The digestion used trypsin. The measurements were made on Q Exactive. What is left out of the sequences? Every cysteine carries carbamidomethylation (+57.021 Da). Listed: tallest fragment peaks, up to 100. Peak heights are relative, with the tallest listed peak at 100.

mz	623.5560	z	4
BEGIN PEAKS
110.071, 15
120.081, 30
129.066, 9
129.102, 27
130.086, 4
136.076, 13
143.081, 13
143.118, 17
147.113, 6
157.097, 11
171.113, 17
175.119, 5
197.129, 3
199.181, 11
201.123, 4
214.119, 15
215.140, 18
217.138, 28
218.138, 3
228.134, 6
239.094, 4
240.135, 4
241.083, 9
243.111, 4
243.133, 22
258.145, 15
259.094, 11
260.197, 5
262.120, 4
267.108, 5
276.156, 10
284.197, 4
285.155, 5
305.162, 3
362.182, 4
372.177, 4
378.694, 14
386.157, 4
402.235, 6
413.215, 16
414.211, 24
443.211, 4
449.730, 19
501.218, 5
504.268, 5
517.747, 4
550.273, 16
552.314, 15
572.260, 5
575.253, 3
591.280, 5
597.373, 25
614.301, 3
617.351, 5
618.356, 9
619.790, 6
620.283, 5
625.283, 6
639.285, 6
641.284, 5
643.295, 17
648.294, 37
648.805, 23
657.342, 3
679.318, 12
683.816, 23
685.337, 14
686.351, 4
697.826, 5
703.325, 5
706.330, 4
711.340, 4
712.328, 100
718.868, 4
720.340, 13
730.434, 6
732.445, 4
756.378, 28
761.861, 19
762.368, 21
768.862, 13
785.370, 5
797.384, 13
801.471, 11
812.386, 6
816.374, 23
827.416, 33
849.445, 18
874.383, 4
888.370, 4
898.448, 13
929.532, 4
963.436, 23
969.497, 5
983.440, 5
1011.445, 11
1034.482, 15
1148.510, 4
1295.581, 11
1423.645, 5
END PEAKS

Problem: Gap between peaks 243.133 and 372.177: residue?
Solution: Difference 129.044, in line with glutamate (E) (residue mass 129.043).

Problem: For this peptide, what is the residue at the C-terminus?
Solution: K, that is, lysine.

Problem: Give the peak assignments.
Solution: 147.11: y1; 276.16: y2; 413.22: y3; 550.27: y4; 679.32: y5; 816.37: y6; 963.44: y7; 1034.48: y8; 517.75: y8²⁺; 591.28: y9²⁺; 619.79: y10²⁺; 1295.58: y11; 648.29: y11²⁺; 683.82: y12²⁺; 1423.65: y13; 712.33: y13²⁺; 761.86: y14²⁺; 797.38: y15²⁺; 243.13: b2; 372.18: b3; 501.22: b4; 614.30: b5; 685.34: b6; 756.38: b7; 827.42: b8; 898.45: b9; 969.50: b10; 129.10: y1-H2O; 130.09: y1-NH3; 258.15: y2-H2O; 639.29: y11-H2O²⁺; 703.33: y13-H2O²⁺; 215.14: a2; 657.34: a6; 129.07: int(GA); 143.08: int(AA); 143.12: int(AV-CO); 157.10: int(VG); 171.11: int(AV); 214.12: int(AAA); 228.13: int(AVG); 241.08: int(EE-H2O); 243.11: int(GAGG); 259.09: int(EE); 262.12: int(GGF); 267.11: int(HE); 285.16: int(AAAA); 443.21: int(EEIA); 110.07: immonium H; 120.08: immonium F; 762.37: y14²⁺ M+1

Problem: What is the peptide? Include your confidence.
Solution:
1. IEEEIAAAAAVGAGGFAFHEHHEK 99%

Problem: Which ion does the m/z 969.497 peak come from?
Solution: The signal at m/z 969.497 is annotated b10: the first 10 residues (IEEEIAAAAA), charge 1+.

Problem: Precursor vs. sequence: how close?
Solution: Calc. m/z 623.5555, error +0.8 ppm.